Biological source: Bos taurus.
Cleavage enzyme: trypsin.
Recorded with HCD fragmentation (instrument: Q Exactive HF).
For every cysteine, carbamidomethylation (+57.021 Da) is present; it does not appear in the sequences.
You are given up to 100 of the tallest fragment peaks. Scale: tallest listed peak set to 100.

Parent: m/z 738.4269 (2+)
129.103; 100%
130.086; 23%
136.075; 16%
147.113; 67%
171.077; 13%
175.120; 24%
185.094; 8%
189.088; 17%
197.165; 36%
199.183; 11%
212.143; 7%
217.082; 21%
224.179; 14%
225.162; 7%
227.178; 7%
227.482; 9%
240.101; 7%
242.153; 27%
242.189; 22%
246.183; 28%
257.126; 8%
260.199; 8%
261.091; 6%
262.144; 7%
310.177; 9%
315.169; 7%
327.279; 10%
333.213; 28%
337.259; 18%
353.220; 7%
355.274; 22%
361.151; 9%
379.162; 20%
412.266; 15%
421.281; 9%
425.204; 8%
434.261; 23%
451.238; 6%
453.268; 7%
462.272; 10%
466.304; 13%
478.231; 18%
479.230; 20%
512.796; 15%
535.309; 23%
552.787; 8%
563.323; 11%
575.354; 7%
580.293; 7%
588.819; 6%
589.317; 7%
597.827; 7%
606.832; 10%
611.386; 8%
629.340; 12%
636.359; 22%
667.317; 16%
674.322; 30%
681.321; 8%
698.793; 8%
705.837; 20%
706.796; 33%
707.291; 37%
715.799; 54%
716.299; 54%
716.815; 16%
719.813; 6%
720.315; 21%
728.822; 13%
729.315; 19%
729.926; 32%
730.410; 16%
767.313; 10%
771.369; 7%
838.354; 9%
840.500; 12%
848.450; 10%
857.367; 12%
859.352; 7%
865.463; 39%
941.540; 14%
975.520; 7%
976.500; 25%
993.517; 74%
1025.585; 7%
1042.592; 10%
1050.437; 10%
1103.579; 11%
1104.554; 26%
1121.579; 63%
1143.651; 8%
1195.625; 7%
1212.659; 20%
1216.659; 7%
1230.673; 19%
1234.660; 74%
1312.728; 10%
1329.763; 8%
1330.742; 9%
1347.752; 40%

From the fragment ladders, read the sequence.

Given a precursor m/z of 738.4269 and a charge of 2+, the neutral mass equals 1474.839 Da.

Take water plus a proton (19.018) as the start and read the y series from the C-terminus:
y1 147.113: +128.095 = K
y2 246.183: +99.070 = V
y3 333.213: +87.030 = S
y4 434.261: +101.048 = T
y5 535.309: +101.048 = T
y6 636.359: +101.050 = T
y8 865.463: +229.104 = a gap that fits Q + T (order open)
y9 993.517: +128.054 = Q
y10 1121.579: +128.062 = Q
y11 1234.660: +113.081 = L/I
y12 1347.752: +113.092 = L/I
From the final y ion to the full peptide (MH+): 128.09 = K

b ions: N-terminus first, starting mass one proton (1.007):
b2 242.189: +241.182 = a gap that fits K + L/I (order open)
b3 355.274: +113.085 = L/I
b5 611.386: +256.112 = tentatively Q + Q
b7 840.500: +229.114 = a gap that fits Q + T (order open)
b8 941.540: +101.040 = T
b9 1042.592: +101.052 = T
b10 1143.651: +101.059 = T
b11 1230.673: +87.022 = S
Going from the last b ion to the whole peptide (MH+ minus water): 227.16 = a gap that fits K + V (order open)

These singly charged ions give only part of the sequence: KLLQQ<229.114>TTTSVK. Leu and Ile weigh the same, so both are written L.

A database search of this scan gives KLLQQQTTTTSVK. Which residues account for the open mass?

QT weighs 229.106, for the gap of 229.114.
Peptide mass: 1474.836 Da (calculated).

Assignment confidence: 0.99
Assignments: y1-H2O = 129.103 | y9 = 993.517 | y11 = 1234.660 | y1 = 147.113 | y10 = 1121.579 | y12 = 1347.752 | y8 = 865.463 | p-NH3²⁺ = 729.926 | y2 = 246.183 | y3 = 333.213 | int. LQ = 242.153 | y10-NH3 = 1104.554 | y9-NH3 = 976.500 | y5 = 535.309 | y4 = 434.261 | y1-NH3 = 130.086 | y6 = 636.359 | b2 = 242.189 | b3 = 355.274 | b11-H2O = 1212.659 | b11 = 1230.673 | b3-H2O = 337.259 | int. TS = 189.088 | b9-H2O²⁺ = 512.796 | b8 = 941.540 | b2-H2O = 224.179 | int. TS-H2O = 171.077 | b4-NH3 = 466.304 | b7 = 840.500 | y10-H2O = 1103.579 | b10-H2O²⁺ = 563.323 | int. LL-CO = 199.183 | b12-NH3 = 1312.728 | b8-H2O²⁺ = 462.272 | a3 = 327.279 | b11-H2O²⁺ = 606.832 | b9 = 1042.592 | y8-NH3 = 848.450 | y12-NH3 = 1330.742 | b5 = 611.386 | b12 = 1329.763 | int. QQ = 257.126 | b10 = 1143.651 | y10-NH3²⁺ = 552.787 | y9-H2O = 975.520 | int. LL = 227.178 | y11-H2O = 1216.659 | b2-NH3 = 225.162